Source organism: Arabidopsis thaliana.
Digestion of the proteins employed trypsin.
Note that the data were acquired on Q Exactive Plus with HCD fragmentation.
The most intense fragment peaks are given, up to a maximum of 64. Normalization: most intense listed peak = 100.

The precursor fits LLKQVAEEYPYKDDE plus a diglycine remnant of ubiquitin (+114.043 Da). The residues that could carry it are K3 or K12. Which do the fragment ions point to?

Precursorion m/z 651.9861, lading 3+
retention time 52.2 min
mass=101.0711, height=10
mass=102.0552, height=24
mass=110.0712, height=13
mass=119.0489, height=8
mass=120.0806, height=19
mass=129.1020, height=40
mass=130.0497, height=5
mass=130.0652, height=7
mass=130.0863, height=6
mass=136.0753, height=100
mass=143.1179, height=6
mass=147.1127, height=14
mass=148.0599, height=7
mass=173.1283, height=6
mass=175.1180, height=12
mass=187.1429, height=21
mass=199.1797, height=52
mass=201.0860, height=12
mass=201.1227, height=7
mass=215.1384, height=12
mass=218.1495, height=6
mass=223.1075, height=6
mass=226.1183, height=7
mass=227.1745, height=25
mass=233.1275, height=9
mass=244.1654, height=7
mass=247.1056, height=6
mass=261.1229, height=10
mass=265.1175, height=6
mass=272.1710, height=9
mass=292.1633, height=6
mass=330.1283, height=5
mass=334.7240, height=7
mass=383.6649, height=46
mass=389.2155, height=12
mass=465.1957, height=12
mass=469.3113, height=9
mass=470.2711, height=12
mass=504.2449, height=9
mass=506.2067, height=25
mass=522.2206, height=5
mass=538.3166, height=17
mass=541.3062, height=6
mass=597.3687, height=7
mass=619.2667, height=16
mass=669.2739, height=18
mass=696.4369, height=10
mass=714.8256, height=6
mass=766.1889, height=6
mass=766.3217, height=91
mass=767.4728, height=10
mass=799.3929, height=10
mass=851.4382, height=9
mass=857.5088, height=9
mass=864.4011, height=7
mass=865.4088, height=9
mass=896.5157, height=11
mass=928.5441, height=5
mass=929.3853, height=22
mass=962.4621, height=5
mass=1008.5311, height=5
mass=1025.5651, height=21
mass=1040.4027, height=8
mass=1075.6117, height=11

The site is K3: LLK(+114.04)QVAEEYPYKDDE. On the basis of y(6)²⁺ at 383.6649, y(4) at 506.2067 and y(6) at 766.3217, the site that fits is K3, not K12.

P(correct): 0.99
Assignments: 148.06 -> y(1); 506.21 -> y(4); 669.27 -> y(5); 766.32 -> y(6); 383.66 -> y(6)²⁺; 929.39 -> y(7); 465.20 -> y(7)²⁺; 227.17 -> b(2); 469.31 -> b(3); 597.37 -> b(4); 696.44 -> b(5); 767.47 -> b(6); 896.52 -> b(7); 1025.57 -> b(8); 130.05 -> y(1)-H2O; 1008.53 -> b(8)-NH3; 199.18 -> a(2); 201.09 -> internal AE; 233.13 -> internal YP-CO; 261.12 -> internal YP; 292.16 -> internal YK; 330.13 -> internal AEE; 389.22 -> internal PYK; 470.27 -> internal K(+114.04)QV; 504.24 -> internal PYKD; 522.22 -> internal YKDD; 541.31 -> internal K(+114.04)QVA; 619.27 -> internal PYKDD; 101.07 -> Imm-Q; 102.06 -> Imm-E; 136.08 -> Imm-Y